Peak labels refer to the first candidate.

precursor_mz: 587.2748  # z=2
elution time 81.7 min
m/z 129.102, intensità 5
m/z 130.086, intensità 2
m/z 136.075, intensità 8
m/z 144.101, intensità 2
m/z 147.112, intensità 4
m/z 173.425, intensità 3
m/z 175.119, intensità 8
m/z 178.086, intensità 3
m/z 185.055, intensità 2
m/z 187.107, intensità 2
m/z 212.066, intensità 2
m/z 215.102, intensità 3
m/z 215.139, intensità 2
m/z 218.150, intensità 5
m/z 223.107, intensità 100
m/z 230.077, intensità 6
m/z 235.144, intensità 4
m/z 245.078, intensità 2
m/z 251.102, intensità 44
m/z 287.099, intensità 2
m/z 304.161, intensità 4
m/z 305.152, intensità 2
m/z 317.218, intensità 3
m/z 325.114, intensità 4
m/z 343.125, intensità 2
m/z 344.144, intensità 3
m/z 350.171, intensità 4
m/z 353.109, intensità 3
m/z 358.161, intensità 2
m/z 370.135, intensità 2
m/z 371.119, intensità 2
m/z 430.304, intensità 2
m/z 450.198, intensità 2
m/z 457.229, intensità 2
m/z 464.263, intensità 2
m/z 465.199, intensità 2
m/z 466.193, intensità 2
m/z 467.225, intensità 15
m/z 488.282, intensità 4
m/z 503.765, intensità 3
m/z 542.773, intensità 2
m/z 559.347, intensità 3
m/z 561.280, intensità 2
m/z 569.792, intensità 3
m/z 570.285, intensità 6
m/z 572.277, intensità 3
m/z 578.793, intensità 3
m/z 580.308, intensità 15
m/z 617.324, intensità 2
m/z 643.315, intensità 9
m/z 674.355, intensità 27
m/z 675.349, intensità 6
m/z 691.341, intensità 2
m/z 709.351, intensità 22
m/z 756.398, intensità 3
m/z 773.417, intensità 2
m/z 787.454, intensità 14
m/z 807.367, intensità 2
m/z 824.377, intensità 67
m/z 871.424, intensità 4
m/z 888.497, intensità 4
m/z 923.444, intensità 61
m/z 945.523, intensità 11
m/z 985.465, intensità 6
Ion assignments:
y(1) 175.119
y(2) 304.161
y(3) 467.225
y(4) 580.308
y(5) 709.351
y(6) 824.377
y(7) 923.444
b(2) 251.102
b(3) 350.171
b(4) 465.199
y(3)-17 450.198
y(5)-18 691.341
a(2) 223.107
internal-VD-28 187.107
internal-VD 215.102
internal-DE 245.078
internal-VDE 344.144
internal-DEI 358.161
internal-VDEI 457.229
imm(Y) 136.075
Peptide candidates:
#1 SYVDEIYER [99%]
Mods: none
Theoretical neutral mass: 1172.5350 Da
Error: +0.1 ppm
Bonds covered: 7 of 8
Probably co-isolated: DNGTLDEIVAK, charge 2, m/z 587.80; its peaks: y(1) 147.112, y(2) 218.150, b(2) 230.077, b(3) 287.099, y(3) 317.218, y(4) 430.304, y(5) 559.347, y(7) 787.454, y(8) 888.497, y(9) 945.523

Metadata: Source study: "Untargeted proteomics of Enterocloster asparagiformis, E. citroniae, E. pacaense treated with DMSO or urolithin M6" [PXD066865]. Recorded for this sample: material: cell lysate; treatment: vehicle (DMSO); time: 4 h. The proteins underwent trypsin digestion. Analysis was carried out on Orbitrap Fusion.